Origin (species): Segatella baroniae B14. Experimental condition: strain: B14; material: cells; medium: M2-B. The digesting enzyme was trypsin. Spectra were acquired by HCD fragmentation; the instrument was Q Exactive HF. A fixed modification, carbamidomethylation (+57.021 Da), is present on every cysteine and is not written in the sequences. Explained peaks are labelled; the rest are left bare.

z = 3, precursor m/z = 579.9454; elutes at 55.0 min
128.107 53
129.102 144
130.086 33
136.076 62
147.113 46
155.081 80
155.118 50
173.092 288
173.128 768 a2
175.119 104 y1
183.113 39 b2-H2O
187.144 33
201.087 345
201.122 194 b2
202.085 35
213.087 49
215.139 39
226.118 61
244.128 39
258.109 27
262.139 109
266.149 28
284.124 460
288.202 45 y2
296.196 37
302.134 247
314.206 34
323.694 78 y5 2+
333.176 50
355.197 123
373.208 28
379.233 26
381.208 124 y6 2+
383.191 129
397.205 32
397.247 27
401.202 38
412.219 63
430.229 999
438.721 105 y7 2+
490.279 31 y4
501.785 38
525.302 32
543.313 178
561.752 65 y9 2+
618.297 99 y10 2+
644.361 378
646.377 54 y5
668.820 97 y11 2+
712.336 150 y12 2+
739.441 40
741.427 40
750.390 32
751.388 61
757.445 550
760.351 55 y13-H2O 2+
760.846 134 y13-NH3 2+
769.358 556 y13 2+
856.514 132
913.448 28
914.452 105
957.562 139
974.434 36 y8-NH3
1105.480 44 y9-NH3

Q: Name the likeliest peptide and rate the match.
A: TVNSTLMDDDRMALR, 0.99
Likely also present: AETVLTLPADK (2+, m/z 579.32): y1 at 147.113, b2 at 201.087, y2 at 262.139, b3 at 302.134, y3 at 333.176, b4 at 401.202, y4 at 430.229, y5 at 543.313, y6 at 644.361, y7 at 757.445, y8 at 856.514, y9 at 957.562